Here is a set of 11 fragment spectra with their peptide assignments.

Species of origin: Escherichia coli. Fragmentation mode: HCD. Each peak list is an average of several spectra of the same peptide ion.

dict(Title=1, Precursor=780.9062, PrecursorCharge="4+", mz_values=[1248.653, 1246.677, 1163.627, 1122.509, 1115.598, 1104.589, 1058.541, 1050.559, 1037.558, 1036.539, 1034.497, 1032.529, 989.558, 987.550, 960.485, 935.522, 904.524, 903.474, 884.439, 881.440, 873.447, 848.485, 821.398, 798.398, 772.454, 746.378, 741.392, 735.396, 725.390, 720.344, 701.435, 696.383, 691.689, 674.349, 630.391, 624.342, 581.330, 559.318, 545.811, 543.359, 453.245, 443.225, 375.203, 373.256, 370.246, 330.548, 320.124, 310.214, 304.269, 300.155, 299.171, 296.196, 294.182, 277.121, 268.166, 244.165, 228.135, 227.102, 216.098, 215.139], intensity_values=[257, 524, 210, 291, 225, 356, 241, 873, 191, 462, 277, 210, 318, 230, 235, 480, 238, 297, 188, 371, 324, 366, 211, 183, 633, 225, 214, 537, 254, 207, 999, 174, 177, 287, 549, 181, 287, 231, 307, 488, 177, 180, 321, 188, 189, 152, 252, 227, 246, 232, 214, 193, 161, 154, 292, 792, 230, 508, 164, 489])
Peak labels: 244.165 y2, 268.166 PLG internal, 300.155 LEG internal, 443.225 b8-H2O(2+), 735.396 y6, 848.485 y7, 881.440 b16(2+), 903.474 b8, 1034.497 b9, 1036.539 y9, 1037.558 y9+i, 1246.677 y11
Best match: IKNSVETMMVN(deam)LEGVDIPLGMISQYLPK
Probability correct: 0.85
Share of listed intensity explained: 24%
Backbone bonds with an ion: 8 of 27
Protein match: D-tagatose-1,6-bisphosphate aldolase subunit GatZ (gatZ, P0C8J8)
Order not shown by the fragments: I1-M8, V10-D16, P18-L19, G20-M21, S23-L26, P27-K28

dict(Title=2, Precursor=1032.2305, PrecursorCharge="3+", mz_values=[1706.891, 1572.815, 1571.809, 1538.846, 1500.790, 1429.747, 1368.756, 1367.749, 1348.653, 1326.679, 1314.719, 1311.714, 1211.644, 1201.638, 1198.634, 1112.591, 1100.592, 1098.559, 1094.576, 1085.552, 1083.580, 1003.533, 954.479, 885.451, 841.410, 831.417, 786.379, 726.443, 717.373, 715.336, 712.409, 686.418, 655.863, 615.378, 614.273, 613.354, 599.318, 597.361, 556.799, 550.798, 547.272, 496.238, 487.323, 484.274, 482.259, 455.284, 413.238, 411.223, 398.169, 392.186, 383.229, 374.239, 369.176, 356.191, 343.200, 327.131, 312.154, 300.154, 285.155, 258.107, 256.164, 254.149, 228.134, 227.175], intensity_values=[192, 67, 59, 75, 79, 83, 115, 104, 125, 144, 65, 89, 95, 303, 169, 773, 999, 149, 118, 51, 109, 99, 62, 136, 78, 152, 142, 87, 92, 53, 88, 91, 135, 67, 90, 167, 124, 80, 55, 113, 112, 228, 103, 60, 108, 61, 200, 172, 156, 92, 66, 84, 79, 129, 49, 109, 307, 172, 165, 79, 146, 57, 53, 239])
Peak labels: 227.175 b2, 258.107 AAD internal, 300.154 ADL internal, 356.191 QLN internal, 374.239 y3, 455.284 b4, 487.323 y4, 550.798 y10(2+), 613.354 b6, 614.273 PSETAQ internal, 615.378 y5, 686.418 y6, 726.443 b7, 1003.533 y9, 1100.592 y10, 1201.638 y11, 1311.714 b12, 1314.719 y12, 1429.747 y13, 1500.790 y14, 1571.809 y15, 1572.815 y15+i
Best match: IIDLSAIQ(deam)DEVILVAADLTPSETAQLNLK
Probability correct: 0.99
Share of listed intensity explained: 37%
Backbone bonds with an ion: 16 of 28
Protein match: Phosphoenolpyruvate-protein phosphotransferase (ptsI, P08839)
Order not shown by the fragments: D3-L4, S5-A6, Q8-I12, L13-V14, S21-T23, N27-K29

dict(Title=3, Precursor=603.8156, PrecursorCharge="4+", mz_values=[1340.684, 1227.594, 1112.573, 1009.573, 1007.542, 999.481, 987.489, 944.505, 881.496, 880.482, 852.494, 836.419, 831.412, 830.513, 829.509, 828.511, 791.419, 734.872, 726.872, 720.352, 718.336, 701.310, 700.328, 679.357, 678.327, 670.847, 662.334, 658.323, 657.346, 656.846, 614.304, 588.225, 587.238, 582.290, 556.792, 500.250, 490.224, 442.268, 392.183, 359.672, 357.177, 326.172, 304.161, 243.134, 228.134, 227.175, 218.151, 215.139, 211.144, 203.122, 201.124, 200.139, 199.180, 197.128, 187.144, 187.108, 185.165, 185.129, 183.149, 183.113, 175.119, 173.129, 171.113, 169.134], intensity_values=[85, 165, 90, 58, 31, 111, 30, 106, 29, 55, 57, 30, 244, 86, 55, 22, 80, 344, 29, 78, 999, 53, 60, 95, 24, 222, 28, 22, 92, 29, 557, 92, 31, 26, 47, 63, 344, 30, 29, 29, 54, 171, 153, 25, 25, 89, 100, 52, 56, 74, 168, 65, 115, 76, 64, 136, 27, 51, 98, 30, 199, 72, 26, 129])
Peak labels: 175.119 y1, 183.113 b2-NH3, 199.180 LL-CO internal, 200.139 b2, 215.139 EL-CO internal, 227.175 LL internal, 243.134 EL internal, 304.161 y2, 357.177 DIQ internal, 359.672 y6(2+), 392.183 YID internal, 442.268 b4, 490.224 y4, 500.250 b8(2+), 556.792 b9(2+), 587.238 y5-H2O, 588.225 y5-NH3, 614.304 b10(2+), 662.334 b11-NH3(2+), 670.847 b11(2+), 700.328 y6-H2O, 701.310 y6-NH3, 718.336 y6, 734.872 b12(2+), 791.419 b13(2+), 831.412 y7, 836.419 b7, 944.505 y8, 999.481 b8, 1112.573 b9, 1227.594 b10, 1340.684 b11
Best match: KAELHEQYIDIQLLLN(deam)GEER
Probability correct: 0.99
Share of listed intensity explained: 69%
Backbone bonds with an ion: 13 of 19
Protein match: N-acetylneuraminate anomerase NanQ (nanQ, P45424)
Order not shown by the fragments: K1-A2, E3-L4, H5-Q7, L15-N16, G17-E18

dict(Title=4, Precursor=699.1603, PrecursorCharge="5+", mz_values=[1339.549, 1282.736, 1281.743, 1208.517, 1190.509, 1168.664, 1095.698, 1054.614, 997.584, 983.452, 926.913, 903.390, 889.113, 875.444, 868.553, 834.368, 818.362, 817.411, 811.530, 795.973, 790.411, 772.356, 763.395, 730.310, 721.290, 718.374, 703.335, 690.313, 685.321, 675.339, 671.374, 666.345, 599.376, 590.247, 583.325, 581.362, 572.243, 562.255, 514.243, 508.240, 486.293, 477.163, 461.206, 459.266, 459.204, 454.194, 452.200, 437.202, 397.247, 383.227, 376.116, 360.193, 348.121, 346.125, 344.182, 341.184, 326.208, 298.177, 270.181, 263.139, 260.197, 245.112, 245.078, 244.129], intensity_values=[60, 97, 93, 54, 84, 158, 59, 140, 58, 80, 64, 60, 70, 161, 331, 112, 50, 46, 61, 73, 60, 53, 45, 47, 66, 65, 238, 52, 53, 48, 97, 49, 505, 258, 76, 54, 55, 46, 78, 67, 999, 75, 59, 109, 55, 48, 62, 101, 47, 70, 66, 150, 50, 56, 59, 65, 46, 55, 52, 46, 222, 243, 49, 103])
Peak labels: 245.078 DE internal, 260.197 y2, 270.181 GLV internal, 298.177 SPL internal, 346.125 TDE internal, 348.121 SEM internal, 376.116 DEM internal, 397.247 SPLV internal, 459.204 b4, 461.206 SEML internal, 477.163 TDEM internal, 486.293 y4, 562.255 a5, 572.243 b5-H2O, 581.362 y5-H2O, 590.247 b5, 599.376 y5, 675.339 a6, 685.321 b6-H2O, 703.335 b6, 795.973 y15(2+), 811.530 y7, 834.368 b7, 868.553 y8, 903.390 b8-H2O, 997.584 y9, 1054.614 y10, 1168.664 y11, 1190.509 b11-H2O, 1208.517 b11, 1281.743 y12, 1282.736 y12+i, 1339.549 b12
Best match: ITDEMLMSASEMLAQYSPLVLNGEGLVLPELK
Probability correct: 0.99
Share of listed intensity explained: 65%
Backbone bonds with an ion: 16 of 31
Order not shown by the fragments: I1-E4, S8-E11, L13-S17, P18-V20, L26-V27, P29-E30, L31-K32

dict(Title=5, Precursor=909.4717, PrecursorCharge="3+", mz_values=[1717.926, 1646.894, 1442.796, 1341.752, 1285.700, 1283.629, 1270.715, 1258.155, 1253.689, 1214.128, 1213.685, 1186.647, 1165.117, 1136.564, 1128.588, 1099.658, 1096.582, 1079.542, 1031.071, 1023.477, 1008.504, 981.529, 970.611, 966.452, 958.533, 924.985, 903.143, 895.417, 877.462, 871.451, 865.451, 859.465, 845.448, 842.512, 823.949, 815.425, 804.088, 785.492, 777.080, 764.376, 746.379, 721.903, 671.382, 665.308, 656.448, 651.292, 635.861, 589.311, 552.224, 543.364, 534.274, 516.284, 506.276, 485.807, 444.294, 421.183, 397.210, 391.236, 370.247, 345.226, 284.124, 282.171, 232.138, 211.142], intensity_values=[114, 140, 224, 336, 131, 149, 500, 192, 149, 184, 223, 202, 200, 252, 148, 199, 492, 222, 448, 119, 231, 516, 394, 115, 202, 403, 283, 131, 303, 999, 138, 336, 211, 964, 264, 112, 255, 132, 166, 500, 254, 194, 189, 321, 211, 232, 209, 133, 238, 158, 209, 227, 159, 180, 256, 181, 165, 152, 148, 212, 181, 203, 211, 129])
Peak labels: 211.142 b2, 232.138 y2, 284.124 PAD internal, 345.226 y3, 397.210 b4, 421.183 PADH internal, 444.294 y4, 485.807 y9(2+), 506.276 a5, 534.274 b5, 543.364 y5, 552.224 PADHM internal, 651.292 PADHMV internal, 656.448 y6, 665.308 b6, 764.376 b7, 785.492 y7, 842.512 y8, 877.462 b8, 970.611 y9, 1008.504 b9, 1079.542 b10, 1099.658 y10, 1136.564 b11, 1214.128 y23-H2O(2+), 1253.689 y12-H2O, 1283.629 b12
Best match: IPADHMVLMAGFTAGN(deam)EKGELVVLGR
Probability correct: 0.99
Share of listed intensity explained: 42%
Backbone bonds with an ion: 19 of 25
Protein match: Bifunctional aspartokinase/homoserine dehydrogenase 1 (thrA, P00561)
Order not shown by the fragments: I1-P2, A3-D4, T13-N16, G25-R26

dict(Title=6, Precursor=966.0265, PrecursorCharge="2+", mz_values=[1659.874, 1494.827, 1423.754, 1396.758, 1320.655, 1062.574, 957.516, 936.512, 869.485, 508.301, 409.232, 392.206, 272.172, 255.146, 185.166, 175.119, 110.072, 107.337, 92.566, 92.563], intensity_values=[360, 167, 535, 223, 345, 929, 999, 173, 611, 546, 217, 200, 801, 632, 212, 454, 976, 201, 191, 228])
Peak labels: 110.072 imm H, 175.119 y1, 185.166 a2, 255.146 y2-NH3, 272.172 y2, 392.206 y3-NH3, 409.232 y3, 508.301 y4, 869.485 b7, 957.516 precursor-NH3(2+), 1062.574 y9, 1320.655 y11, 1423.754 b12, 1659.874 b14
Best match: IVNKREEPQSIEVHPR
Probability correct: 0.90
Share of listed intensity explained: 87%
Backbone bonds with an ion: 6 of 15
Protein match: HTH-type transcriptional repressor PurR (purR, P0ACP7)
Order not shown by the fragments: I1-R5, P8-E12

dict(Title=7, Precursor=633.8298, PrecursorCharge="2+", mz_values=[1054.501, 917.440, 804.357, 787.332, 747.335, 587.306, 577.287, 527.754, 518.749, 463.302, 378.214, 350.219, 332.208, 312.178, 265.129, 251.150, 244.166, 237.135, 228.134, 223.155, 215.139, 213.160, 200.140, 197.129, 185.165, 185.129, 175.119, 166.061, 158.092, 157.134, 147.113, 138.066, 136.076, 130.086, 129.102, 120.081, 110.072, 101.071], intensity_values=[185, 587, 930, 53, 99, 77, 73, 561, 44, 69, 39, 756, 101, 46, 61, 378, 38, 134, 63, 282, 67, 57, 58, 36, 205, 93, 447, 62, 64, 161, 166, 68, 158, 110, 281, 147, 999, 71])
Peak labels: 110.072 imm H, 120.081 imm F, 158.092 y1-NH3, 175.119 y1, 185.165 a2, 213.160 b2, 223.155 HL-CO internal, 237.135 VH internal, 251.150 HL internal, 312.178 y2, 332.208 b3-H2O, 350.219 b3, 463.302 b4, 527.754 y9(2+), 577.287 y10(2+), 587.306 y5, 747.335 y6, 787.332 y7-NH3, 804.357 y7, 917.440 y8, 1054.501 y9
Best match: IVHLGC(cam)GAFHR
Probability correct: 0.99
Share of listed intensity explained: 80%
Backbone bonds with an ion: 8 of 10
Protein match: D-mannonate oxidoreductase (uxuB, P39160)
Order not shown by the fragments: G7-F9

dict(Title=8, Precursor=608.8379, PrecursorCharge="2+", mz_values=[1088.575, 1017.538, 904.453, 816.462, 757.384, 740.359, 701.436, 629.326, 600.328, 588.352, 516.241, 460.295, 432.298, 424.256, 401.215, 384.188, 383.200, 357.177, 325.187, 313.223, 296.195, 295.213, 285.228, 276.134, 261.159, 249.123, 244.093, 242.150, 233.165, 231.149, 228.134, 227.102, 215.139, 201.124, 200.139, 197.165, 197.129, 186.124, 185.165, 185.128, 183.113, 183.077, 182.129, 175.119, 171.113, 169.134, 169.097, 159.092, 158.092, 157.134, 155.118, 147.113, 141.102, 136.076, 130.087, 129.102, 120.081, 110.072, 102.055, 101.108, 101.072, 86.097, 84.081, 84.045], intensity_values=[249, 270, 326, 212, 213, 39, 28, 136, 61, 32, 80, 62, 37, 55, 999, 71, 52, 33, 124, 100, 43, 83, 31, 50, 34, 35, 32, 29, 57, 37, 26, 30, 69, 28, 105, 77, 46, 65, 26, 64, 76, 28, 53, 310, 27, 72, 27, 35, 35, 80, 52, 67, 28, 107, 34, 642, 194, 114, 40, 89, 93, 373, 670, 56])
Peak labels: 84.045 imm E-H2O, 84.081 imm K-NH3, 86.097 imm L/I, 101.072 imm Q, 101.108 a1, 102.055 imm E, 120.081 imm F, 157.134 AL-CO internal, 158.092 y1-NH3, 175.119 y1, 182.129 b2-H2O, 183.113 b2-NH3, 185.128 AL internal, 200.139 b2, 227.102 PE internal, 233.165 LF-CO internal, 242.150 QL internal, 261.159 LF internal, 276.134 FQ internal, 285.228 a3, 295.213 b3-H2O, 296.195 b3-NH3, 313.223 b3, 357.177 QLD internal, 383.200 y3-H2O, 384.188 y3-NH3, 401.215 y3, 432.298 a4, 460.295 b4, 516.241 y4, 588.352 b5, 600.328 precursor-NH3(2+), 629.326 y5, 701.436 b6, 740.359 y6-NH3, 757.384 y6, 816.462 b7, 904.453 y7, 1017.538 y8, 1088.575 y9
Best match: KALFQLDPER
Probability correct: 0.99
Share of listed intensity explained: 75%
Backbone bonds with an ion: 8 of 9
Protein match: Dihydroorotate dehydrogenase (quinone) (pyrD, P0A7E1)
Order not shown by the fragments: P8-E9

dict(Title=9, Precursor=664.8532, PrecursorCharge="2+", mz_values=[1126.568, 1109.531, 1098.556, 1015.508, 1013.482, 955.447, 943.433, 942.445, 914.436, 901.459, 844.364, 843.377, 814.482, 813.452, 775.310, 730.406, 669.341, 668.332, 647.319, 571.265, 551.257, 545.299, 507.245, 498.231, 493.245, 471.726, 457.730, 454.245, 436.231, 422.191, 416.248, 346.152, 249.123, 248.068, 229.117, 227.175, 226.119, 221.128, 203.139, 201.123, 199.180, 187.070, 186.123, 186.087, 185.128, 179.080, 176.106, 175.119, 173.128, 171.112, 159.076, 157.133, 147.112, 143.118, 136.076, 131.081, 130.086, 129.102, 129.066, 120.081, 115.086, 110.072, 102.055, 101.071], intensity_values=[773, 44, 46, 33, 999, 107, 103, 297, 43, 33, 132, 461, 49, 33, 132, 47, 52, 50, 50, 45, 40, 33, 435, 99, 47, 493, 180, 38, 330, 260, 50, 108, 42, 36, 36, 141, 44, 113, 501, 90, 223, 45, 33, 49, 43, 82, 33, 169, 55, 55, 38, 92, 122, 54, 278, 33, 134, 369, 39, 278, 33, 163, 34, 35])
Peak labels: 101.071 imm Q, 143.118 VA-CO internal, 171.112 VA internal, 185.128 y2-H2O, 186.087 GQ internal, 186.123 b2, 199.180 II-CO internal, 203.139 y2, 226.119 PQ internal, 227.175 II internal, 346.152 b3, 422.191 b8(2+), 471.726 b9(2+), 498.231 PQSGQ internal, 507.245 b10(2+), 571.265 b5, 843.377 b8, 942.445 b9, 943.433 b9+i, 1013.482 b10, 1098.556 a11, 1109.531 b11-NH3, 1126.568 b11
Best match: KGC(cam)PQSGQVAIIA
Probability correct: 0.99
Share of listed intensity explained: 58%
Backbone bonds with an ion: 7 of 12
Protein match: Phytase AppA (appA, P07102)
Order not shown by the fragments: K1-G2, P4-Q5, S6-Q8, I12-A13

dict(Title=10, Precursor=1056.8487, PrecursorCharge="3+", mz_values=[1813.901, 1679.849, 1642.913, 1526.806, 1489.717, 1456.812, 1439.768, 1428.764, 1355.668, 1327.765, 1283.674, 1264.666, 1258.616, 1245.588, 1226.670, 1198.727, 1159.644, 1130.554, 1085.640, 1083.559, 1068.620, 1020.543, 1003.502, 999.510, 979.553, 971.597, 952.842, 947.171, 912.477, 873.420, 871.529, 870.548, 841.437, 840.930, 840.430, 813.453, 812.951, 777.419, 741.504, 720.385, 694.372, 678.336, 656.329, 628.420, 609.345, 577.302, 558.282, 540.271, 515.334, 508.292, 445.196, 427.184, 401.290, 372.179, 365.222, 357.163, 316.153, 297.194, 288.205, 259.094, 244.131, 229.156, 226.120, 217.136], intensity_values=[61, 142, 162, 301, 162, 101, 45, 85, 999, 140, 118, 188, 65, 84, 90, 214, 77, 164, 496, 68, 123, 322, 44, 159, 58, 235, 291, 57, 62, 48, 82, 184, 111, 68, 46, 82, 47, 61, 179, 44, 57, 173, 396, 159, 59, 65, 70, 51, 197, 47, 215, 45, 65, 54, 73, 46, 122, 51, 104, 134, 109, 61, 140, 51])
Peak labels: 226.120 AAT-H2O internal, 244.131 AAT internal, 357.163 PQM internal, 508.292 y4, 678.336 y11(2+), 694.372 y5, 840.430 y14(2+), 840.930 y14(2+)+i, 841.437 y6, 912.477 y7, 999.510 y8, 1130.554 y9, 1245.588 b12, 1258.616 y10, 1355.668 y11, 1489.717 b14, 1679.849 y14, 1813.901 b17
Best match: IAATMEN(deam)AQKGEIMPNIPQMSAFWYAVR
Probability correct: 0.90
Share of listed intensity explained: 31%
Backbone bonds with an ion: 10 of 27
Protein match: Maltose/maltodextrin-binding periplasmic protein (malE, P0AEX9)
Order not shown by the fragments: I1-E12, I13-M14, P15-I17, Y25-R28

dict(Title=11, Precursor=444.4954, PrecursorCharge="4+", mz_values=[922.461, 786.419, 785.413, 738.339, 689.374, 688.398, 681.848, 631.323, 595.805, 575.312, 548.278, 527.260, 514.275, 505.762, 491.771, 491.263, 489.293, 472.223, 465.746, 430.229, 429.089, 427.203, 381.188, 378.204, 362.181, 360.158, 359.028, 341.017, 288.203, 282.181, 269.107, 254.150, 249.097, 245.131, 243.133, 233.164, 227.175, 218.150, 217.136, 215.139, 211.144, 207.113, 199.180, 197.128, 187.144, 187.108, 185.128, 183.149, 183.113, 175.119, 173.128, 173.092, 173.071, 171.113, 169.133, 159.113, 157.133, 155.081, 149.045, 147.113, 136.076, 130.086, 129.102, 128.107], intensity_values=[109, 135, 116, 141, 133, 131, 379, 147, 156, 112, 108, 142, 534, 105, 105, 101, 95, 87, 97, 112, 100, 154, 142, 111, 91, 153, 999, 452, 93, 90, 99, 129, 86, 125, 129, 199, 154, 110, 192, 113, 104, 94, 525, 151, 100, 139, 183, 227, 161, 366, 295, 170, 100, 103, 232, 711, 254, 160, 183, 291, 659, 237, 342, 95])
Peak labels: 136.076 imm Y, 175.119 y1, 199.180 a2, 227.175 b2, 288.203 y2, 430.229 y6(2+), 465.746 y7(2+), 505.762 y8-NH3(2+), 514.275 y8(2+), 548.278 YDRL internal, 595.805 y9(2+), 631.323 y10(2+), 681.848 y11(2+)
Best match: ILSVTAYPAHYDRLR
Probability correct: 0.99
Share of listed intensity explained: 27%
Backbone bonds with an ion: 9 of 14
Protein match: Aminodeoxychorismate lyase (pabC, P28305)
Order not shown by the fragments: S3-V4, H10-R13